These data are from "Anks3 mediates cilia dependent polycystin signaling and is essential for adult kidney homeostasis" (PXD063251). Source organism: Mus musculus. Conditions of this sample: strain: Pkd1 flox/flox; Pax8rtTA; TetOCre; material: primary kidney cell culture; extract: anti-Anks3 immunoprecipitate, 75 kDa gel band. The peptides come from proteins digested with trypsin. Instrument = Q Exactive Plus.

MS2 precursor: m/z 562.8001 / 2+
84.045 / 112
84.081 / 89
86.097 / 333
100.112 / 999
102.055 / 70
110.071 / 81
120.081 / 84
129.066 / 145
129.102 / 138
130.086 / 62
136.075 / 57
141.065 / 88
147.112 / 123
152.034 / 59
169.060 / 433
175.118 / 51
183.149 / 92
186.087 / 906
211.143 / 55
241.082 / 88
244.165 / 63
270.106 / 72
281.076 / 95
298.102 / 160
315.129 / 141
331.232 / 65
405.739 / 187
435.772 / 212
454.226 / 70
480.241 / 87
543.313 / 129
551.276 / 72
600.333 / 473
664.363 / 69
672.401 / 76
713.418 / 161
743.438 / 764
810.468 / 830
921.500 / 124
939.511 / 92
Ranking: {"GQEPLGPDALK": 0.99}
Precursor mass error: -1.5 ppm
Matched intensity: 63%
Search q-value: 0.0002
Protein: Ribosome quality control complex subunit TCF25 (Tcf25, Q8R3L2)
Neutral mass: 1123.586 Da
Stretches of unproven order: G1-Q2, P7-D8, A9-L10
Explained peaks: 84.05 immonium E-18; 84.08 immonium K-17; 86.10 immonium L/I; 102.06 immonium E; 129.10 y1-18; 130.09 y1-17; 147.11 y1; 169.06 b2-17; 183.15 internal PL-28; 186.09 b2; 211.14 internal PL; 270.11 internal GPD; 298.10 b3-17; 315.13 b3; 331.23 y3; 405.74 y8^2; 480.24 internal PLGPD; 543.31 y5; 551.28 internal PLGPDA; 600.33 y6; 713.42 y7; 810.47 y8; 921.50 y9-18; 939.51 y9